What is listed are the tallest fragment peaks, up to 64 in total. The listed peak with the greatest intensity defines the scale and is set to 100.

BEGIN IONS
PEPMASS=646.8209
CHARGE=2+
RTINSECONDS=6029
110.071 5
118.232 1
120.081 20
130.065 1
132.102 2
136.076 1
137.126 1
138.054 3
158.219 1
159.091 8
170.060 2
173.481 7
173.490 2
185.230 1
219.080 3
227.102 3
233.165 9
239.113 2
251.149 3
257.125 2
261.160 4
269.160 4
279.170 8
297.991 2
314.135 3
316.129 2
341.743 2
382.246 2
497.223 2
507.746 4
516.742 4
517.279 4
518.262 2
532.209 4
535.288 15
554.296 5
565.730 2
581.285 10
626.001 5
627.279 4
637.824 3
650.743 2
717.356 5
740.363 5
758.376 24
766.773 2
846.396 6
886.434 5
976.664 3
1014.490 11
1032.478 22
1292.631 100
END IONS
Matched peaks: 132.102 y(1), 269.160 y(2), 382.246 y(3), 554.296 y(5), 717.356 y(6), 846.396 y(7), 1032.478 y(8), 516.742 y(8)++, 261.160 b(2), 251.149 y(2)-H2O, 233.165 a(2), 1292.631 parent, 110.071 immonium H, 120.081 immonium F, 136.076 immonium Y, 159.091 immonium W
Best hit: FLWEYGDLHL [confident, 99%]
Molecular formula: C64H85N13O16 | Error: +2.7 ppm | Matched intensity: 57% | Cleavages seen: 7 of 9 | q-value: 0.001 | Protein: 5'-3' exonuclease PLD3 (PLD3, Q8IV08) | Residues: 58-67 | Organism: Homo sapiens | Observed mass: 1291.627 Da | Residues the ladder does not order: F1-L2, G6-D7

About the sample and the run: The specimen is from Homo sapiens. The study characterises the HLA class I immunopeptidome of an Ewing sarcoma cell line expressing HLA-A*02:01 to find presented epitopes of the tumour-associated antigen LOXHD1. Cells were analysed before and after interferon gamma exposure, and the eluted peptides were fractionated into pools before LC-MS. Experimental condition: run type: fraction series; strain: SK-N-MC expressing HLA-A*02:01; material: cells; health: Ewing sarcoma; treatment: untreated; extract: HLA class I peptides (bb7.2 immunoprecipitation); fraction: 5. Peptides analyzed as is, no protease digest. Run on Orbitrap Fusion.